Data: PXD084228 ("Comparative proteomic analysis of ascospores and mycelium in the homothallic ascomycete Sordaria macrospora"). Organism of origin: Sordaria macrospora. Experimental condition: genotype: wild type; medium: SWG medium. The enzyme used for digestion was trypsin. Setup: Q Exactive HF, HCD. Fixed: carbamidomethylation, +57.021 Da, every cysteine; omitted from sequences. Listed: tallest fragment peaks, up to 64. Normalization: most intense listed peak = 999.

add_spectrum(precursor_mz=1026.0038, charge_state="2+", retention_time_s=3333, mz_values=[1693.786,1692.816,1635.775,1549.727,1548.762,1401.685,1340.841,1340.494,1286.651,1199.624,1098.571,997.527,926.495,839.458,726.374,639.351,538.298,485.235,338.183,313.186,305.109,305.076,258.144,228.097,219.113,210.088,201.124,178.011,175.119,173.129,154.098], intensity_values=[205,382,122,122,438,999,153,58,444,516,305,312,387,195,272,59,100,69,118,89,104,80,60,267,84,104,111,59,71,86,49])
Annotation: SL-CO internal (173.129), y1 (175.119), SL internal (201.124), b3-H2O (228.097), SLG internal (258.144), y2 (338.183), b6-H2O (485.235), y4 (538.298), y5 (639.351), y6 (726.374), y7 (839.458), y8 (926.495), y9 (997.527), y10 (1098.571), y11 (1199.624), y12 (1286.651), y13 (1401.685), y14 (1548.762), y15 (1635.775), y16 (1692.816)
Proposed sequence: ASSLGSFN[+0.9840]STTASLSTSIYR [99%]
Elemental formula: C87H139N23O34
Theoretical neutral mass: 2049.9855 Da
Precursor error: +3.7 ppm
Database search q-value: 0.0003
Measured neutral mass: 2049.993 Da
Order taken from the database: A1-L4, S17-I18